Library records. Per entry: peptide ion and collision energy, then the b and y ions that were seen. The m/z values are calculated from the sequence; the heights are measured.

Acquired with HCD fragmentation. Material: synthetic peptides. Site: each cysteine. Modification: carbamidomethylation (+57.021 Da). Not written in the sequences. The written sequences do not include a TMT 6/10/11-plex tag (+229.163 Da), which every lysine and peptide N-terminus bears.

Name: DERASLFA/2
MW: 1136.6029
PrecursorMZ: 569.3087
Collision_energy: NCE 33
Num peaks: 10
237.123 50 y2
345.197 71 b1
351.193 7 b4^2
394.709 21 b5^2
451.251 50 b6^2
474.240 14 b2
524.785 100 b7^2
664.378 14 y6
793.420 71 y7
901.494 14 b6

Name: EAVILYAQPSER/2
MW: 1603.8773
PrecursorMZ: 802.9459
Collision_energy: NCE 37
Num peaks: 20
175.119 57 y1
304.162 5 y2
359.213 67 b1
391.194 2 y3
430.250 86 b2
488.246 34 y4
529.318 100 b3
616.305 7 y5
642.402 86 b4
687.342 18 y6
755.486 74 b5
850.405 27 y7
918.550 28 b6
963.489 33 y8
989.587 19 b7
1076.573 32 y9
1117.646 10 b8
1175.642 16 y10
1246.679 30 y11
1430.773 6 b11

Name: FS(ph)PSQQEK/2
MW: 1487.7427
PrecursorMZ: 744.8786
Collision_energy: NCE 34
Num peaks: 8
376.276 75 y1
377.239 32 b1
505.318 22 y2
544.237 16 b2
633.377 21 y3
761.435 11 y4
848.468 10 y5
945.520 100 y6